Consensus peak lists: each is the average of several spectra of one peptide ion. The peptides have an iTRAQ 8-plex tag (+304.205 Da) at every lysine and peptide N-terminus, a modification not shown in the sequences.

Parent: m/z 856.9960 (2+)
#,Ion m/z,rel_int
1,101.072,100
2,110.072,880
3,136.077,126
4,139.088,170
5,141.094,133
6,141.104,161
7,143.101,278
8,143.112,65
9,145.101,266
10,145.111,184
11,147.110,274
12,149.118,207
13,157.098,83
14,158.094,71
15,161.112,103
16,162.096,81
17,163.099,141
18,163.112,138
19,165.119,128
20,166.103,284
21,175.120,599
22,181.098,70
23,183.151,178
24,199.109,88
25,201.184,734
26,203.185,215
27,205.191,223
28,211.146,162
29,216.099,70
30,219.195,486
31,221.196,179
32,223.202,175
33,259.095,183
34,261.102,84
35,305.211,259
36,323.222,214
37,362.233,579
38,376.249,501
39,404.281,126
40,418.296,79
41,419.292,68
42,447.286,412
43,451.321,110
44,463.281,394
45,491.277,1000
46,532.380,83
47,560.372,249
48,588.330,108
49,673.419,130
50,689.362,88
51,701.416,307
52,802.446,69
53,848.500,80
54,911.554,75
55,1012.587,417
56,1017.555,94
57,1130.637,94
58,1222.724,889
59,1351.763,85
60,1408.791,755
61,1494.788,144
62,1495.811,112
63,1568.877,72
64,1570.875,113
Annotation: 175.120 y1, 689.362 y6, 802.446 y7, 1012.587 y9, 1222.724 y11, 1351.763 y12, 362.233 b1, 491.277 b2, 588.330 b3, 701.416 b4, 911.554 b6, 158.094 y1-NH3, 463.281 a2, 673.419 a4, 848.500 parent-NH3 2+, 101.072 imm Q, 305.211 tag ion
Possible identities: {"GEPLPLLSQVAER": "99%"}
PTMs: only the fixed ones; Elemental formula: C69[13C]7H129N20[15N]O23; Calculated monoisotopic mass: 1711.9775 Da; Intensity explained: 35%; Protein match: Glycerophosphodiester phosphodiesterase, cytoplasmic (ugpQ, P10908); Location: 91-103; Residues whose order the peaks leave open: P5-L6, S8-E12

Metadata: The sample was sourced from Escherichia coli. How were the ions fragmented? By HCD.